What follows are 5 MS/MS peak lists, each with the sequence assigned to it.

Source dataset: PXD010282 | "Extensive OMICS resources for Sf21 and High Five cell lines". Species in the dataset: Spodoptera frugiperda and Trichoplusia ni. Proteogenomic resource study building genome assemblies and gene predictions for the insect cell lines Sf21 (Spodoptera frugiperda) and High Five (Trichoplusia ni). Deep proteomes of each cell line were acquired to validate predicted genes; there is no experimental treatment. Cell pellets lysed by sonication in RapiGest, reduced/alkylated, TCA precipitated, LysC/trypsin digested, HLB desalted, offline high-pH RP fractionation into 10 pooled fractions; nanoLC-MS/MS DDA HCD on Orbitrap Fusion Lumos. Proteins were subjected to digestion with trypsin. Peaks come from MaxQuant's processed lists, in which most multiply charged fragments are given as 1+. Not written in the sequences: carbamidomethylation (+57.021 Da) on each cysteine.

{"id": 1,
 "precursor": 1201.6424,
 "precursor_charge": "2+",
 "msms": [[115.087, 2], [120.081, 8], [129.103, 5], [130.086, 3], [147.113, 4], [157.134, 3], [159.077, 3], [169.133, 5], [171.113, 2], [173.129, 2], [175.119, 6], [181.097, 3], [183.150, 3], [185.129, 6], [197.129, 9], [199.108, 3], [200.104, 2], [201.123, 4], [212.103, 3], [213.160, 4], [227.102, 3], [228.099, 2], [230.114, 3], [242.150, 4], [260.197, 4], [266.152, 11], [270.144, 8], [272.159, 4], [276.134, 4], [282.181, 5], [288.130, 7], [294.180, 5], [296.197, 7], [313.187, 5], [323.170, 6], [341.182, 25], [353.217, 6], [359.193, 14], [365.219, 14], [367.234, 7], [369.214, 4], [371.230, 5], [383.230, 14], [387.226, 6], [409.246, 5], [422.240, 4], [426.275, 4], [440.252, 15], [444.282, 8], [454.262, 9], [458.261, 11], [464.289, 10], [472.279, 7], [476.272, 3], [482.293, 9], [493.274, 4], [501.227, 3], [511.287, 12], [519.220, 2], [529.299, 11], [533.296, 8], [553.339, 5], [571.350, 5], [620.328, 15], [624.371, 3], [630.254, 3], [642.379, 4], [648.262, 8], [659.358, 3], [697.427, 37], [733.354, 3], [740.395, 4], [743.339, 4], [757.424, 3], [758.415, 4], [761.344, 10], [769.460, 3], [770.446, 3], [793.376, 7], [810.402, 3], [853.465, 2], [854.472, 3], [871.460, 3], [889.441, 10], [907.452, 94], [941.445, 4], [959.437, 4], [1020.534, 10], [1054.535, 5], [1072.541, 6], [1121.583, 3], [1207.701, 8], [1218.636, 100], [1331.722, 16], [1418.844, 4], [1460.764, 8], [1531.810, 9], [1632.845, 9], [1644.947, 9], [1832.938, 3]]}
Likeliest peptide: IASSIVAQTAEIPTLPW[Trp->Kynurenin]SGSELK
Confidence in the match: highly likely, 90%
Could also be: none in contention
Formula: C107H176N26O36
Error: -1.6 ppm
Precursor neutral mass: 2401.270 Da
Labelled peaks: 147.113 y1 | 260.197 y2 | 476.272 y4 | 533.296 y5 | 620.328 y6 | 810.402 y7 | 907.452 y8 | 1020.534 y9 | 1121.583 y10 | 1218.636 y11 | 1331.722 y12 | 1460.764 y13 | 1531.810 y14 | 1632.845 y15 | 185.129 b2 | 272.159 b3 | 359.193 b4 | 472.279 b5 | 571.350 b6 | 642.379 b7 | 770.446 b8 | 129.103 y1-H2O | 130.086 y1-NH3 | 371.230 y3-H2O | 458.261 y4-H2O | 793.376 y7-NH3 | 889.441 y8-H2O | 341.182 b4-H2O | 454.262 b5-H2O | 553.339 b6-H2O | 624.371 b7-H2O | 854.472 b9-NH3 | 1054.535 b11-NH3 | 157.134 a2 | 444.282 a5 | 159.077 int. AS | 171.113 int. VA | 173.129 int. SI-CO | 181.097 int. PT-H2O | 199.108 int. PT | 200.104 int. AQ | 201.123 int. SI | 212.103 int. QT-H2O | 213.160 int. IV | 230.114 int. QT | 387.226 int. SSIV | 409.246 int. PTLP | 519.220 int. PW[Trp->Kynurenin]SGS | 648.262 int. PW[Trp->Kynurenin]SGSE

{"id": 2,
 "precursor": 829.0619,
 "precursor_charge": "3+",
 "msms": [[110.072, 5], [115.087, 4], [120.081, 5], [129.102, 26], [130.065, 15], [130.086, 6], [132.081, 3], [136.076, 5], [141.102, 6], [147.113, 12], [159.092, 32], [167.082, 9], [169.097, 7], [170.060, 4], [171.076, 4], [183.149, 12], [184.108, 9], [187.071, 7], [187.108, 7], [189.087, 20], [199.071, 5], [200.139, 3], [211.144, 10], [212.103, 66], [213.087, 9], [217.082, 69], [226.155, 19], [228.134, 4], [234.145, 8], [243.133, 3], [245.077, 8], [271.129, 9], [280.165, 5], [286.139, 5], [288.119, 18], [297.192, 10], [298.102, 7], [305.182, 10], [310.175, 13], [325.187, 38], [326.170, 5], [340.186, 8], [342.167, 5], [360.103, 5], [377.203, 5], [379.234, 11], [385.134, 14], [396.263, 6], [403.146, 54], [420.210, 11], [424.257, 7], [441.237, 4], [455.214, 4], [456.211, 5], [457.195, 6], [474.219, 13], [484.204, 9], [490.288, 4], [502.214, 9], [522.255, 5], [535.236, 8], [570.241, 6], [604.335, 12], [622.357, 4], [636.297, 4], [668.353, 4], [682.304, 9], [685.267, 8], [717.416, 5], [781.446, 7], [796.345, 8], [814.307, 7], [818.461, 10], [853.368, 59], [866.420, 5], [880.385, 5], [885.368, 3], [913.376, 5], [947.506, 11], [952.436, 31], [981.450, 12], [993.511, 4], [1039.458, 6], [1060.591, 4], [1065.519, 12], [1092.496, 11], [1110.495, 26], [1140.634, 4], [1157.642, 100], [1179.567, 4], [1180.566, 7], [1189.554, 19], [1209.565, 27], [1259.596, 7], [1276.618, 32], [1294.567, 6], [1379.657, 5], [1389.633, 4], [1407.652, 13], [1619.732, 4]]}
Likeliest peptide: APKPLDEDDEVPNLVGNFDDASK
Confidence in the match: almost certain, 99%
Could also be: none in contention
Formula: C107H165N27O41
Error: -0.7 ppm
Precursor neutral mass: 2484.164 Da
Labelled peaks: 147.113 y1 | 234.145 y2 | 305.182 y3 | 420.210 y4 | 535.236 y5 | 682.304 y6 | 796.345 y7 | 853.368 y8 | 952.436 y9 | 1065.519 y10 | 1179.567 y11 | 1276.618 y12 | 169.097 b2 | 297.192 b3 | 622.357 b6 | 866.420 b8 | 981.450 b9 | 1110.495 b10 | 1209.565 b11 | 129.102 y1-H2O | 130.086 y1-NH3 | 1259.596 y12-NH3 | 280.165 b3-NH3 | 141.102 a2 | 325.187 int. PNL | 326.170 int. PLD | 360.103 int. DED | 424.257 int. VPNL | 455.214 int. PLDE | 570.241 int. PLDED | 685.267 int. PLDEDD | 120.081 immonium F

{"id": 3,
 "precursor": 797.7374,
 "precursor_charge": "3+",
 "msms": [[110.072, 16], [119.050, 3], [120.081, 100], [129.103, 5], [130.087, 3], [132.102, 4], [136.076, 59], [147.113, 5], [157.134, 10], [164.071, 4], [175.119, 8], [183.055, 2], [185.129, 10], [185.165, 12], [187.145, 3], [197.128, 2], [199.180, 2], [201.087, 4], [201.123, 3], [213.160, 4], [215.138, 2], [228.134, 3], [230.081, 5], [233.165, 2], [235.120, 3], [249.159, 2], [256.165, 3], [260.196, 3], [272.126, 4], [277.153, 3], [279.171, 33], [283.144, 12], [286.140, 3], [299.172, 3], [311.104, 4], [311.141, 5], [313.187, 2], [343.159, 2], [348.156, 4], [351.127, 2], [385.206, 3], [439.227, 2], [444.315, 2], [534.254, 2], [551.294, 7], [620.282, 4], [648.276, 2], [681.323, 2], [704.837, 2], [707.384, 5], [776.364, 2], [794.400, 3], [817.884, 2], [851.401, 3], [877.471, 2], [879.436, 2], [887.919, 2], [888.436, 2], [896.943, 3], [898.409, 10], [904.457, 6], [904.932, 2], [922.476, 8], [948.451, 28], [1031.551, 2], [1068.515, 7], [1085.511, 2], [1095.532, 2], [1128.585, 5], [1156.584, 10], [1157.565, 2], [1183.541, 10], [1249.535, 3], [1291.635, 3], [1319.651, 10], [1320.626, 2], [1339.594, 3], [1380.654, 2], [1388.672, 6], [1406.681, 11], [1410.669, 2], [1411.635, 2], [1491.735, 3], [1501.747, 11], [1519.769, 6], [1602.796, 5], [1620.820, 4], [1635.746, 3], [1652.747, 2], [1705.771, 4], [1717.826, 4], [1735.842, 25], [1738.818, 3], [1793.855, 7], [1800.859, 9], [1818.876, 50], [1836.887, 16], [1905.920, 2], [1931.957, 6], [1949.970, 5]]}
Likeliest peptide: LAANSLHSQPHYSLTDTLYFL
Confidence in the match: almost certain, 99%
Could also be: none in contention
Formula: C110H163N27O33
Error: -0.1 ppm
Precursor neutral mass: 2390.190 Da
Labelled peaks: 132.102 y1 | 279.171 y2 | 1068.515 y18^2+ | 185.129 b2 | 256.165 b3 | 707.384 b7 | 922.476 b9 | 1156.584 b11 | 1319.651 b12 | 1406.681 b13 | 1519.769 b14 | 1620.820 b15 | 1735.842 b16 | 1836.887 b17 | 1949.970 b18 | 1095.532 y19-NH3^2+ | 439.227 b5-H2O | 904.457 b9-H2O | 1388.672 b13-H2O | 1501.747 b14-H2O | 1602.796 b15-H2O | 1717.826 b16-H2O | 1818.876 b17-H2O | 1931.957 b18-H2O | 157.134 a2 | 1128.585 a11 | 187.145 int. LT-CO | 197.128 int. LT-H2O | 201.123 int. SL | 215.138 int. LT | 235.120 int. PH | 249.159 int. LY-CO | 277.153 int. LY | 283.144 int. YF-CO | 311.141 int. YF | 110.072 immonium H | 120.081 immonium F | 136.076 immonium Y

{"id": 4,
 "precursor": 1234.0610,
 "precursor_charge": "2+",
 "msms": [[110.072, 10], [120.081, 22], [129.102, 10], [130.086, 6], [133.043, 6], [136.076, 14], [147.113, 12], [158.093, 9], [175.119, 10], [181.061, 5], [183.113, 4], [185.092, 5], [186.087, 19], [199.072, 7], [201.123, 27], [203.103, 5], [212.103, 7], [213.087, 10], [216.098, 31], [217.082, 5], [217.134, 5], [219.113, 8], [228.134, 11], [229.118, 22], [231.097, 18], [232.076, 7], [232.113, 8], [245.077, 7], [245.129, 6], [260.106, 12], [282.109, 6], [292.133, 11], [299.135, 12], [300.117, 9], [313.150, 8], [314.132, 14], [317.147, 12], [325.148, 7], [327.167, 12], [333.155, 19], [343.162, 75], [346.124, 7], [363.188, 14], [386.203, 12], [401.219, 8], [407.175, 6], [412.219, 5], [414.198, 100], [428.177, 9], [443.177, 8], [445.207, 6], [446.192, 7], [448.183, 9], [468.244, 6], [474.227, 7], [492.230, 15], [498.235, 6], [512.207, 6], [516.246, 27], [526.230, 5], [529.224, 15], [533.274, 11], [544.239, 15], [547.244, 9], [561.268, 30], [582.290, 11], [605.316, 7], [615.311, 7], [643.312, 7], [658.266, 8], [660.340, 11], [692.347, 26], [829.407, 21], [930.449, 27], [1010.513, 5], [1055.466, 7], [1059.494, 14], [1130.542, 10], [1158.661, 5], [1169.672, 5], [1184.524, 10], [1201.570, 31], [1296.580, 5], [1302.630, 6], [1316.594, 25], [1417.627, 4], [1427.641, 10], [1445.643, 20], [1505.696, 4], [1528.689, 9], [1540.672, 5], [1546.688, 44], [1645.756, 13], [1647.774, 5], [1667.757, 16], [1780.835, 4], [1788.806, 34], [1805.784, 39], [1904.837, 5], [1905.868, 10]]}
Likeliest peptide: DLNAFVCVTEDAAETHSIESEK with an M+2 precursor
Confidence in the match: almost certain, 99%
Could also be: none in contention
Formula: C103H161N27O41S
Precursor neutral mass: 2466.107 Da (M+2 peak)
Labelled peaks: 147.113 y1 | 363.188 y3 | 492.230 y4 | 605.316 y5 | 692.347 y6 | 829.407 y7 | 930.449 y8 | 1059.494 y9 | 1130.542 y10 | 1201.570 y11 | 1316.594 y12 | 1445.643 y13 | 1546.688 y14 | 1645.756 y15 | 1805.784 y16 | 1904.837 y17 | 229.118 b2 | 343.162 b3 | 414.198 b4 | 561.268 b5 | 660.340 b6 | 129.102 y1-H2O | 130.086 y1-NH3 | 1427.641 y13-H2O | 1528.689 y14-H2O | 325.148 b3-H2O | 544.239 b5-NH3 | 643.312 b6-NH3 | 201.123 a2 | 386.203 a4 | 533.274 a5 | 158.093 int. NA-CO | 186.087 int. NA | 199.072 int. ES-H2O | 203.103 int. TE-CO | 213.087 int. TE-H2O | 217.082 int. ES | 219.113 int. AF | 228.134 int. LN | 231.097 int. TE | 232.113 int. VC-CO | 245.077 int. ED | 260.106 int. VC | 333.155 int. NAF | 346.124 int. TED | 407.175 int. FVC | 110.072 immonium H | 120.081 immonium F | 133.043 immonium C(cam)

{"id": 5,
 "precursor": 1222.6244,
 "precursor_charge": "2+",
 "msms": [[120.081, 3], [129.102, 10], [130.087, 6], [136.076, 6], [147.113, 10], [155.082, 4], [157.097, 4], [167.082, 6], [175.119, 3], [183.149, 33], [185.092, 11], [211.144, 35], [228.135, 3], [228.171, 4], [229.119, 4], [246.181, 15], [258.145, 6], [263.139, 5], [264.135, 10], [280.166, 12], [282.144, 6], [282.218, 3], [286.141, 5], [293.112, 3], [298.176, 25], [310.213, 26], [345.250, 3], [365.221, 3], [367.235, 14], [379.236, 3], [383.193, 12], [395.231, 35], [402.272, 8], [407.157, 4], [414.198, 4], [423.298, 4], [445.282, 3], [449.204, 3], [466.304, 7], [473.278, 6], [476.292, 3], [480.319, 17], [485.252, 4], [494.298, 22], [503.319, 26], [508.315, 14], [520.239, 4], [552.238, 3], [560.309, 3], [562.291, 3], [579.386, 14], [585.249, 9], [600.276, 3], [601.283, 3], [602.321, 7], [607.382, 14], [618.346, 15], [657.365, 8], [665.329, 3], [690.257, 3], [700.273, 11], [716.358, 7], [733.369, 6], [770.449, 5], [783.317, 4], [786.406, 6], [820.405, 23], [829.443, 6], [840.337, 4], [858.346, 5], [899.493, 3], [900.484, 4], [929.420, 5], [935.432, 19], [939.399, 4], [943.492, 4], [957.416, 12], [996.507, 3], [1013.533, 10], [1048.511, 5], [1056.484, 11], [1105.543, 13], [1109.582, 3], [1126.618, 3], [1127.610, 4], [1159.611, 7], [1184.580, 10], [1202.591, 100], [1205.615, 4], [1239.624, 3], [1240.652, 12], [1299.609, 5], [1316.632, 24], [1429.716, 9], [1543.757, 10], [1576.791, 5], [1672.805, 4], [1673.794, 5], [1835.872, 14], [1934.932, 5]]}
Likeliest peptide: LPSPIVYENLNPGIDSDDTGVVK with an M+2 precursor
Confidence in the match: almost certain, 99%
Could also be: none in contention
Formula: C108H172N26O38
Precursor neutral mass: 2443.234 Da (M+2 peak)
Labelled peaks: 147.113 y1 | 246.181 y2 | 345.250 y3 | 402.272 y4 | 503.319 y5 | 618.346 y6 | 733.369 y7 | 820.405 y8 | 935.432 y9 | 1048.511 y10 | 1105.543 y11 | 1202.591 y12 | 1316.632 y13 | 1429.716 y14 | 1543.757 y15 | 1672.805 y16 | 1835.872 y17 | 1934.932 y18 | 211.144 b2 | 298.176 b3 | 395.231 b4 | 508.315 b5 | 607.382 b6 | 770.449 b7 | 899.493 b8 | 1013.533 b9 | 1126.618 b10 | 1240.652 b11 | 129.102 y1-H2O | 130.087 y1-NH3 | 228.171 y2-H2O | 1184.580 y12-H2O | 1299.609 y13-NH3 | 280.166 b3-H2O | 996.507 b9-NH3 | 1109.582 b10-NH3 | 183.149 a2 | 367.235 a4 | 480.319 a5 | 579.386 a6 | 155.082 int. PG | 157.097 int. GV | 167.082 int. PS-H2O | 185.092 int. PS | 228.135 int. NL | 229.119 int. ID | 258.145 int. TGV | 263.139 int. VY | 264.135 int. PSP-H2O | 282.144 int. PSP | 286.141 int. GID | 293.112 int. YE | 310.213 int. PIV | 383.193 int. PGID | 407.157 int. YEN | 473.278 int. PIVY | 494.298 int. PSPIV | 520.239 int. YENL | 585.249 int. PGIDSD | 602.321 int. PIVYE | 657.365 int. PSPIVY | 716.358 int. PIVYEN | 136.076 immonium Y